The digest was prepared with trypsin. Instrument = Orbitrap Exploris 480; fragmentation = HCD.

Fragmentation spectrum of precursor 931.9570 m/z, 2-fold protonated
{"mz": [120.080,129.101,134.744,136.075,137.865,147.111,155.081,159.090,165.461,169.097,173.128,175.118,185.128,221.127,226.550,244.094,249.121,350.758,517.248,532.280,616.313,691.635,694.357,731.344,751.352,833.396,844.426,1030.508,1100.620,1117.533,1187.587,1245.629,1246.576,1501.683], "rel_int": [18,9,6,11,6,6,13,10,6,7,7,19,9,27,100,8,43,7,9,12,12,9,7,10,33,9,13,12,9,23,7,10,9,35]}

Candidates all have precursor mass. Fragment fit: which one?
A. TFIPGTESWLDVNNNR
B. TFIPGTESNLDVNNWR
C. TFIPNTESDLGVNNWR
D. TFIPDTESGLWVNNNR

It is A, TFIPGTESWLDVNNNR.

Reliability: confident
Identified fragments:
m/z 120.080: imm F
m/z 155.081: int PG
m/z 159.090: imm W
m/z 175.118: y1
m/z 221.127: a2
m/z 249.121: b2
m/z 517.248: y4
m/z 616.313: y5
m/z 731.344: y6
m/z 751.352: y13²⁺
m/z 833.396: b8
m/z 844.426: y7
m/z 1030.508: y8
m/z 1117.533: y9
m/z 1246.576: y10
m/z 1501.683: y13